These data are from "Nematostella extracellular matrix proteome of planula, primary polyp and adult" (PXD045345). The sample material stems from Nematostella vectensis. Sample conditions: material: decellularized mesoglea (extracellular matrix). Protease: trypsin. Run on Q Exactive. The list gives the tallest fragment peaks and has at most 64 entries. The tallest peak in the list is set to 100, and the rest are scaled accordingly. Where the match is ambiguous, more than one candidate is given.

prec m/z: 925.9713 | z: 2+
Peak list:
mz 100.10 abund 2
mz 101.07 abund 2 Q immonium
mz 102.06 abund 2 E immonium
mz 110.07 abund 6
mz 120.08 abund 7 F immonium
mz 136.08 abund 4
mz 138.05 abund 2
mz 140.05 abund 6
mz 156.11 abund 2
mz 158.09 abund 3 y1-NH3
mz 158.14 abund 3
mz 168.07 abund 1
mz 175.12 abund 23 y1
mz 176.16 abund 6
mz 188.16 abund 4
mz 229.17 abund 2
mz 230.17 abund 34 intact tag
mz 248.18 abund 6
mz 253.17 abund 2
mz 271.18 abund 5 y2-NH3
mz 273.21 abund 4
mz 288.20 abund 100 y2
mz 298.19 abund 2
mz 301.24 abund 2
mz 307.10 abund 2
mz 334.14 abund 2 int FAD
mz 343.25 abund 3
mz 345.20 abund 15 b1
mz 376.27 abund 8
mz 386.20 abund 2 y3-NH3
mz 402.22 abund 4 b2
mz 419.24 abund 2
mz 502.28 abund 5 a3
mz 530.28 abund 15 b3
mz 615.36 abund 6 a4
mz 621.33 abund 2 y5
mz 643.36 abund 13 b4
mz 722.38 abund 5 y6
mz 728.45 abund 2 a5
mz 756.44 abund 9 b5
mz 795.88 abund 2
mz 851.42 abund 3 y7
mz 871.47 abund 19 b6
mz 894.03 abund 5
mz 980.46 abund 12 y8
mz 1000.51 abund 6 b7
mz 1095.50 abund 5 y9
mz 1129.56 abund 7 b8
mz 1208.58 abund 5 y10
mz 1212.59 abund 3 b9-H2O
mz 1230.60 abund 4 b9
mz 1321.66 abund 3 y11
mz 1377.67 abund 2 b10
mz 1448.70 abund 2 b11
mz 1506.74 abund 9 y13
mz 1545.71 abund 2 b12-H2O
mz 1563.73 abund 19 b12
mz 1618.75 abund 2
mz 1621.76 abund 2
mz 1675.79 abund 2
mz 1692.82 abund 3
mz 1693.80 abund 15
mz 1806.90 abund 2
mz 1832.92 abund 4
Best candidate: (tmt)-DGQLLDEETFADIR 0.99
Modifications: a TMT 6/10/11-plex tag on the N-terminus | Chemical formula: C77[13C]4H128N19[15N]O29 | Bonds covered: 13 of 13 | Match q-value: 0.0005 | Precursor neutral mass: 1849.928 Da | Order taken from the database: none